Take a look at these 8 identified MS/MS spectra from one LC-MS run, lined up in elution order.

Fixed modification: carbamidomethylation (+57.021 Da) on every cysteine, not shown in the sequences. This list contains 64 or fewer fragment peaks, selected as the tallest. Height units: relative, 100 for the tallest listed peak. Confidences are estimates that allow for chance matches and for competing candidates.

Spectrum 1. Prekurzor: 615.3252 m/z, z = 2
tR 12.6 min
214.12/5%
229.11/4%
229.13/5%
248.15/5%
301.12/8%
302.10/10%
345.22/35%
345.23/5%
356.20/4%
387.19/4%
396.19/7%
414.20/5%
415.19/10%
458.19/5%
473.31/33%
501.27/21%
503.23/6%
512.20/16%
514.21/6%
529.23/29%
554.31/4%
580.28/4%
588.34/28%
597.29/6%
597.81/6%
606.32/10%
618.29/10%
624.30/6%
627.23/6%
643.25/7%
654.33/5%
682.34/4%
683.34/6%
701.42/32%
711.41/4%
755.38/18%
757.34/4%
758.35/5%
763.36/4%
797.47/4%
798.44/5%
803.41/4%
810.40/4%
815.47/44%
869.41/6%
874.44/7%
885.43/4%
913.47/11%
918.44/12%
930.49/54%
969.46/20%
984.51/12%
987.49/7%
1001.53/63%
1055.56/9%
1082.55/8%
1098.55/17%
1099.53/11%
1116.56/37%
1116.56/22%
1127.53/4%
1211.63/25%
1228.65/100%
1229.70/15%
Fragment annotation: y3 (345.22) | y4 (473.31) | y5 (588.34) | y6 (701.42) | y7 (815.47) | y8 (930.49) | y9 (1001.53) | y9^2 (501.27) | y10 (1116.56) | b4 (415.19) | b5 (529.23) | b7 (757.34) | b8 (885.43) | y7-NH3 (798.44) | y8-NH3 (913.47) | y9-NH3 (984.51) | y10-H2O (1098.55) | y10-NH3 (1099.53) | b5-NH3 (512.20) | b6-H2O (624.30) | a4 (387.19) | prec-H2O^2 (606.32) | ADN internal (301.12) | DAD internal (302.10) | ADNL internal (414.20) | DNLD internal (458.19)
First choice: IDADNLDKPTK 0.99
Elemental formula: C52H88N14O20; Error: +4.8 ppm; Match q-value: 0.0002; Order taken from the database: P9-K11

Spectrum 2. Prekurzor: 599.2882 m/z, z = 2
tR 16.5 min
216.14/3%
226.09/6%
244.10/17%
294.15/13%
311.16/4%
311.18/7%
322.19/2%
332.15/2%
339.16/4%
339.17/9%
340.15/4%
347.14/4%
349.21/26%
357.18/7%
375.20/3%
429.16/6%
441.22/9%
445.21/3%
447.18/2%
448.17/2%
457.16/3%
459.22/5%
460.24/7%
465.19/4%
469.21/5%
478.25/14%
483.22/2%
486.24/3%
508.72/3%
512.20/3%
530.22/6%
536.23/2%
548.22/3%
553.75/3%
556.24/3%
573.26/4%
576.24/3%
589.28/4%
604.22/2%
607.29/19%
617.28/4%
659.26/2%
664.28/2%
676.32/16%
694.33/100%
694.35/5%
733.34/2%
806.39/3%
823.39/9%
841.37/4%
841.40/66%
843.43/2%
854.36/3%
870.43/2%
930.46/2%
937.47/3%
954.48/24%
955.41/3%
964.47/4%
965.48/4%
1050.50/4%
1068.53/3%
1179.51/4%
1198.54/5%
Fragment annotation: y3 (349.21) | y4 (478.25) | y5 (607.29) | y6 (694.33) | y7 (841.40) | y8 (954.48) | y9 (1068.53) | b2 (244.10) | b3 (357.18) | y4-H2O (460.24) | y5-H2O (589.28) | y6-H2O (676.32) | y6-NH3^2 (339.16) | y7-H2O (823.39) | y8-NH3 (937.47) | y9-H2O (1050.50) | b2-H2O (226.09) | b3-H2O (339.17) | b3-NH3 (340.15) | b4-H2O (486.24) | b5-H2O (573.26) | ETT internal (332.15) | NLF internal (375.20) | SEET internal (447.18)
First choice: ENLFSEETTK 0.99
Elemental formula: C51H80N12O21; Error: +4.8 ppm; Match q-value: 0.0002; Source protein: M1-family alanyl aminopeptidase, putative (PBANKA_1410300, A0A509ATR4); Species: Plasmodium berghei; Order taken from the database: T8-K10

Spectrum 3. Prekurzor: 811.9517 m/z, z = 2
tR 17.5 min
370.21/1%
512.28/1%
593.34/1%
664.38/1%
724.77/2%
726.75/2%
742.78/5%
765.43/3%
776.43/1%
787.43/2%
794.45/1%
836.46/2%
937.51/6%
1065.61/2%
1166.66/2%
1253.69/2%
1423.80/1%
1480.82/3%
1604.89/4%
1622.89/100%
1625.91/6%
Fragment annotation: y5 (593.34) | y6 (664.38) | y7 (765.43) | y8 (836.46) | y9 (937.51) | y10 (1065.61) | y11 (1166.66) | y12 (1253.69) | y14 (1423.80) | y15 (1480.82) | y16^2 (776.43) | b5 (370.21) | b9 (787.43) | prec (1622.89)
First choice: AAGGLSTKTATAFGITR 0.99
Elemental formula: C70H119N21O23; Error: +6.2 ppm; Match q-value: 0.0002; Order taken from the database: G4-L5, F13-R17

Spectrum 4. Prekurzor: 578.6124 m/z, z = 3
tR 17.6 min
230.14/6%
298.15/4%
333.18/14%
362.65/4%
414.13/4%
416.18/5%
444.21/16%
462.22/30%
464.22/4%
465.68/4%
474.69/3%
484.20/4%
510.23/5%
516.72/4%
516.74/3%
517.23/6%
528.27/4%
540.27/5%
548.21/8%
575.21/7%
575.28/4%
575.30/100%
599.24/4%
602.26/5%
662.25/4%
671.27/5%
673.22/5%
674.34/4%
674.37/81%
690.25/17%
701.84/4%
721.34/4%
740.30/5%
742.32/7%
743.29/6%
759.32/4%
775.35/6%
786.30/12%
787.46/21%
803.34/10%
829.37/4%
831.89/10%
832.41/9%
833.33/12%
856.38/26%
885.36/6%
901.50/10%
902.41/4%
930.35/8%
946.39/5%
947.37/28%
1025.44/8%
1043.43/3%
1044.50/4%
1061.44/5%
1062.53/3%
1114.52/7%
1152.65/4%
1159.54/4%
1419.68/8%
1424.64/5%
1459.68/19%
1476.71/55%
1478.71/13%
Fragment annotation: y3 (333.18) | y4 (462.22) | y5 (575.30) | y6 (674.37) | y7 (787.46) | y8 (901.50) | y12 (1419.68) | y13 (1476.71) | y14^2 (831.89) | b7 (833.33) | b8 (947.37) | b10 (1159.54) | y4-H2O (444.21) | y9-NH3 (1044.50) | y12-NH3^2 (701.84) | y13-NH3 (1459.68) | b5-H2O (540.27) | b8-NH3 (930.35) | b8-NH3^2 (465.68) | b9-NH3 (1043.43) | GKDD internal (416.18)
First choice: AWGKDDCNLVIEGEK 0.99
Elemental formula: C74H116N20O26S; Error: +3.6 ppm; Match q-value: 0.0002; Source protein: S15 sporozoite-expressed protein (PBANKA_1422900, A0A509AUC3); Species: Plasmodium berghei; Order taken from the database: K4-C7, G13-K15

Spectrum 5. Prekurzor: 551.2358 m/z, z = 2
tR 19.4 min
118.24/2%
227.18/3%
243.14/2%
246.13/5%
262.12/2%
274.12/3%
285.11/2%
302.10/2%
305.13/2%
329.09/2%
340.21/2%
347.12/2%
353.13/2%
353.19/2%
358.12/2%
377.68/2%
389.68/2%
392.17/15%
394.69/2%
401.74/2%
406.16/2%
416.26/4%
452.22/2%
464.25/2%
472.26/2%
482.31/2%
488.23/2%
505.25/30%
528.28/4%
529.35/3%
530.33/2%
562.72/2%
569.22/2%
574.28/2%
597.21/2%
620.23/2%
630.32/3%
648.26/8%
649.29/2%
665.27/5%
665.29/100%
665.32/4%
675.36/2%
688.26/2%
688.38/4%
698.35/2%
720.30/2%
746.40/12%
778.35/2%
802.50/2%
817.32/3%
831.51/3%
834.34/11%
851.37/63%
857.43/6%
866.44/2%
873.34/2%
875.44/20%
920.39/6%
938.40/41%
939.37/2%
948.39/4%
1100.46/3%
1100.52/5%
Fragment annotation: y3 (392.17) | y4 (505.25) | y5 (665.29) | y6 (851.37) | y7 (938.40) | b4 (597.21) | y4-NH3 (488.23) | y5-NH3 (648.26) | y6-NH3 (834.34) | y7-H2O (920.39) | a4 (569.22) | WC internal (347.12)
First choice: YSWCLCGR 0.99
Elemental formula: C47H68N14O13S2; Error: +3.5 ppm; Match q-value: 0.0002; Order taken from the database: C6-R8

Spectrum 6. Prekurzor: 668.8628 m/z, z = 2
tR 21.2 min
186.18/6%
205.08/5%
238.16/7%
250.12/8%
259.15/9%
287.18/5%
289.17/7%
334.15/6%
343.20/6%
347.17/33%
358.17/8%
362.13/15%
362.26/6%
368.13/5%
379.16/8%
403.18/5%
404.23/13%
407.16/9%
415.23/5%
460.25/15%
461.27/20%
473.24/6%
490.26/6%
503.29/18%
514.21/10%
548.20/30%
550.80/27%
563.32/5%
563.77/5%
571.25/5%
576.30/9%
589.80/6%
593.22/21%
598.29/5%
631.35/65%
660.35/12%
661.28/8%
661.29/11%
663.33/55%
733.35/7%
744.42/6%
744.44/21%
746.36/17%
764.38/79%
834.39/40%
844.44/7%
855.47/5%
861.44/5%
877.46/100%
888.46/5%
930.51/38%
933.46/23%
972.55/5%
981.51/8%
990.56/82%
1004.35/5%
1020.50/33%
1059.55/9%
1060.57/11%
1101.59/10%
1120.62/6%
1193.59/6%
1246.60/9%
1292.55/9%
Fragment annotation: y4 (461.27) | y5 (576.30) | y6 (663.33) | y7 (764.38) | y8 (877.46) | y9 (990.56) | b3 (347.17) | b4 (460.25) | y3-NH3 (343.20) | y7-H2O (746.36) | y10-NH3 (1101.59) | y10-H2O^2 (550.80) | prec-NH3^2 (660.35)
First choice: AFQILTSDTNVK 0.99
Elemental formula: C59H97N15O20; Error: +5.7 ppm; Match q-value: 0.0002; Order taken from the database: A1-Q3, T9-K12

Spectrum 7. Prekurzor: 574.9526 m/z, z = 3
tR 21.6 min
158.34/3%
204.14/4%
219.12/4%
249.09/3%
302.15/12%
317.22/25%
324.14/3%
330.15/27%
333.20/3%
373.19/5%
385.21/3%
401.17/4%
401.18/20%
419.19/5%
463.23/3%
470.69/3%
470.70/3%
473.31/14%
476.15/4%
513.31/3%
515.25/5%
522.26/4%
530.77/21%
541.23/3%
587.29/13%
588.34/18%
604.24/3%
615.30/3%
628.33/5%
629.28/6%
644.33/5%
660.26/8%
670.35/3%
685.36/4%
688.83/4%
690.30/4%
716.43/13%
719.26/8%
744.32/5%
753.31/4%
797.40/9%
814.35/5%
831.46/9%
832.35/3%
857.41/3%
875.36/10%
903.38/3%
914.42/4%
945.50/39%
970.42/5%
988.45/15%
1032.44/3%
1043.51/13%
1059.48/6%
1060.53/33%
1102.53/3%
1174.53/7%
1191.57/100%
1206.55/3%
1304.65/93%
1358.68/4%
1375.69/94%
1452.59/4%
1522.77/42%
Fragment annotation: y3 (317.22) | y5 (473.31) | y6 (588.34) | y7 (716.43) | y8 (831.46) | y9 (945.50) | y10 (1060.53) | y10^2 (530.77) | y11 (1191.57) | y12 (1304.65) | y13 (1375.69) | y14 (1522.77) | y15^2 (797.40) | b4 (419.19) | y10-NH3 (1043.51) | y10-NH3^2 (522.26) | y11-NH3 (1174.53) | y11-H2O^2 (587.29) | y13-NH3 (1358.68) | b3-H2O (330.15) | b4-H2O (401.18) | b8-NH3 (875.36) | DGVI internal (385.21) | MDND internal (476.15)
First choice: EAFALMDNDKDGVIGK 0.99
Elemental formula: C74H119N19O26S; Error: +3.8 ppm; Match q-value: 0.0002; Order taken from the database: G12-V13, I14-K16

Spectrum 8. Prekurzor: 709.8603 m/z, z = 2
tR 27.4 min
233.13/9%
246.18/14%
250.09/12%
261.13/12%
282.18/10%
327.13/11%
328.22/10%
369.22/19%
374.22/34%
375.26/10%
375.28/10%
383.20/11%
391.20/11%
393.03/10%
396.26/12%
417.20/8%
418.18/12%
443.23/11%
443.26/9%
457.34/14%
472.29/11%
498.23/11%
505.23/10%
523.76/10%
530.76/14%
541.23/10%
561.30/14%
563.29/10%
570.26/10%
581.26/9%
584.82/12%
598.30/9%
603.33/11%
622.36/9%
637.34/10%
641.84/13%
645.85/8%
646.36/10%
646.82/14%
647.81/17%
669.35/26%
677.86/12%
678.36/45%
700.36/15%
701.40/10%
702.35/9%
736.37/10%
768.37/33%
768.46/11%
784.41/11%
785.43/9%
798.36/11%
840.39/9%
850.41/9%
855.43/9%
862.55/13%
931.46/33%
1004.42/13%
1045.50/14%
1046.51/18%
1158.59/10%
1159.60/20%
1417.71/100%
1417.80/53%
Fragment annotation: y6 (784.41) | y7 (931.46) | y8 (1045.50) | y9 (1158.59) | b6 (798.36) | a2 (233.13) | prec-CH4SO^2 (677.86) | y8 M+1 (1046.51)
First choice: M[Oxidation]LLNM[Oxidation]YDLFVK 0.90
Elemental formula: C65H103N13O18S2; Error: +5.3 ppm; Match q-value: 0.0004; Order taken from the database: M1-L2, D7-K11

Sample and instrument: The proteins were cleaved with trypsin. Instrument: timsTOF Pro.